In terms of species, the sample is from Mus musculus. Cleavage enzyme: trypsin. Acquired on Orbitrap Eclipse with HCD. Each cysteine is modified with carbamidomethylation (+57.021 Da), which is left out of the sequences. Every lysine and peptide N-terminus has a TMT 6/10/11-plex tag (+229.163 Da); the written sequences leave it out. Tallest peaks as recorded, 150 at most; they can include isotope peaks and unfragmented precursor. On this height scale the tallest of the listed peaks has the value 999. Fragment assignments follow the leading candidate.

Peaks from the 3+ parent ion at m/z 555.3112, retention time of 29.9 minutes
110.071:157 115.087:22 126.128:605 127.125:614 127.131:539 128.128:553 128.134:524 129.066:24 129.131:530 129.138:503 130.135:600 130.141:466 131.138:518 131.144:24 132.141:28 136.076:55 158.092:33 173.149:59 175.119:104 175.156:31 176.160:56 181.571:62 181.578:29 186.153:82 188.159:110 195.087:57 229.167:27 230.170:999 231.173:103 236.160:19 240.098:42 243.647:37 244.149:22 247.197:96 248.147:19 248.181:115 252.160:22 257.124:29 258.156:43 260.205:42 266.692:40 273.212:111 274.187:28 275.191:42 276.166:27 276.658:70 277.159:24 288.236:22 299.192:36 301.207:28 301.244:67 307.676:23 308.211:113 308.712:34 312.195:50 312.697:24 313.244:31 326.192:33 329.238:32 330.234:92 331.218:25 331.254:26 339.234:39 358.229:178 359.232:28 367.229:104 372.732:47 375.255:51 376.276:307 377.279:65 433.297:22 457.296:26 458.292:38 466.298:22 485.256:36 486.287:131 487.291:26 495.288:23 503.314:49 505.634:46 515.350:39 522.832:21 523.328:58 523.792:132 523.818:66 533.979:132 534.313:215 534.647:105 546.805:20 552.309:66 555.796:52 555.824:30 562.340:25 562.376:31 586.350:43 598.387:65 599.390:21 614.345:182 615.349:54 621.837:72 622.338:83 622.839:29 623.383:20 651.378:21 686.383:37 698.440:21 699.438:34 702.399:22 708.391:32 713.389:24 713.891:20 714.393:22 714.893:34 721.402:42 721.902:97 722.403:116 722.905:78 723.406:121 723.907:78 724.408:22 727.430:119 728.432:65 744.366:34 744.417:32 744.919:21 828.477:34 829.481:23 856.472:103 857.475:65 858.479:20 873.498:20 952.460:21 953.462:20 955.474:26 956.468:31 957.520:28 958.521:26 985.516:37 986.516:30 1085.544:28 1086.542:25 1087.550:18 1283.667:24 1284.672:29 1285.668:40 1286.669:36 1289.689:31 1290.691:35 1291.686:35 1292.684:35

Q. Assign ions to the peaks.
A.
m/z 376.276: y1+ +K
m/z 266.692: y2++ +R
m/z 358.229: b1+ +Q
m/z 486.287: b2+ +Q
m/z 614.345: b3+ +Q
m/z 727.430: b4+ +L
m/z 856.472: b5+ +E
m/z 985.516: b6+ +E
m/z 515.350: y2-NH3+
m/z 873.498: y5-CH4SO+
m/z 330.234: a1+
m/z 458.292: a2+
m/z 586.350: a3+
m/z 699.438: a4+
m/z 828.477: a5+
m/z 957.520: a6+
m/z 533.979: prec-CH4SO+++
m/z 230.170: cleaved tag
m/z 126.128: reporter
m/z 127.125: reporter
m/z 127.131: reporter
m/z 128.128: reporter
m/z 128.134: reporter
m/z 129.131: reporter
m/z 129.138: reporter
m/z 130.135: reporter
m/z 130.141: reporter
m/z 131.138: reporter
m/z 131.144: reporter
m/z 132.141: reporter isotope
m/z 231.173: cleaved tag isotope
m/z 359.232: b1+ isotope
m/z 377.279: y1+ isotope
m/z 487.291: b2+ isotope
m/z 534.313: prec-CH4SO+++ isotope
m/z 534.647: prec-CH4SO+++ 2nd isotope
m/z 615.349: b3+ isotope
m/z 728.432: b4+ isotope
m/z 829.481: a5+ isotope
m/z 857.475: b5+ isotope
m/z 858.479: b5+ 2nd isotope
m/z 958.521: a6+ isotope
m/z 986.516: b6+ isotope

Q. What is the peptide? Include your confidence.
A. QQQLEEM(ox)RK 99%

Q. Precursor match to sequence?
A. The calculated m/z comes out at 555.3116, for an error of -0.7 ppm.

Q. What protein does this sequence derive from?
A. Afadin (Afdn, Q9QZQ1), residues 1611 to 1619.

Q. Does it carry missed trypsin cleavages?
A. The chain stayed uncut after R8, which makes 1.